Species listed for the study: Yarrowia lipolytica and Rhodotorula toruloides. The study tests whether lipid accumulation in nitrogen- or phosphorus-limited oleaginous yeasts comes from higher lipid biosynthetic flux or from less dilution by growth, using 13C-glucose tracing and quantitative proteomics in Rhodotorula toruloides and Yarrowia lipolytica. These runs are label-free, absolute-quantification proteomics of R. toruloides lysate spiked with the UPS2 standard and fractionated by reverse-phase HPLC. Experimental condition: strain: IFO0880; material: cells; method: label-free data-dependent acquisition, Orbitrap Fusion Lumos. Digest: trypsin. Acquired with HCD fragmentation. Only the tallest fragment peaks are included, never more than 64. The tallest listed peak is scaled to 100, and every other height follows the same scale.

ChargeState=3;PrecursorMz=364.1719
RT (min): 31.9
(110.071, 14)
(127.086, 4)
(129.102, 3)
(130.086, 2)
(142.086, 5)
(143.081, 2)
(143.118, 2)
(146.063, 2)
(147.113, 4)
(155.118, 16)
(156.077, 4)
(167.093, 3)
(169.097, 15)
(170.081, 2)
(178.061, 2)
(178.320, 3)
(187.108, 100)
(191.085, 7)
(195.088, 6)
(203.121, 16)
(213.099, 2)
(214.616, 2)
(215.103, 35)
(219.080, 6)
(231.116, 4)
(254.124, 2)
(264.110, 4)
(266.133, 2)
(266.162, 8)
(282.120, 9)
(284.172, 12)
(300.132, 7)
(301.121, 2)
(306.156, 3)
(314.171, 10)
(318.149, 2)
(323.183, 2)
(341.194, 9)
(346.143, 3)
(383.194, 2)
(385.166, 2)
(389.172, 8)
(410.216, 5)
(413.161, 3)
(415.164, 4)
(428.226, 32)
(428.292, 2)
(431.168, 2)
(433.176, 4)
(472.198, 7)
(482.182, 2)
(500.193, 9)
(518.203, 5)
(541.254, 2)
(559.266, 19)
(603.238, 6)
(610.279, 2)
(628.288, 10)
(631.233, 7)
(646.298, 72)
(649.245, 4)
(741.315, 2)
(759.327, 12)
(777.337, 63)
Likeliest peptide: VDVMSMSGHK
Probability: 99%
Molecular formula: C44H75N13O15S2
Monoisotopic mass: 1089.4947 Da
Mass error: -0.8 ppm
Matched intensity: 79%
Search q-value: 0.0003
Assignments:
147.113	y1
284.172	y2
341.194	y3
428.226	y4
214.616	y4++
559.266	y5
646.298	y6
777.337	y7
389.172	y7++
215.103	b2
314.171	b3
129.102	y1-H2O
130.086	y1-NH3
266.162	y2-H2O
323.183	y3-H2O
410.216	y4-H2O
541.254	y5-H2O
628.288	y6-H2O
759.327	y7-H2O
187.108	a2
167.093	internal GH-CO
191.085	internal MS-CO
195.088	internal GH
203.121	internal VM-CO
219.080	internal MS
231.116	internal VM
264.110	internal SGH-H2O
282.120	internal SGH
318.149	internal VMS
346.143	internal DVM
413.161	internal MSGH
433.176	internal DVMS
110.071	H immonium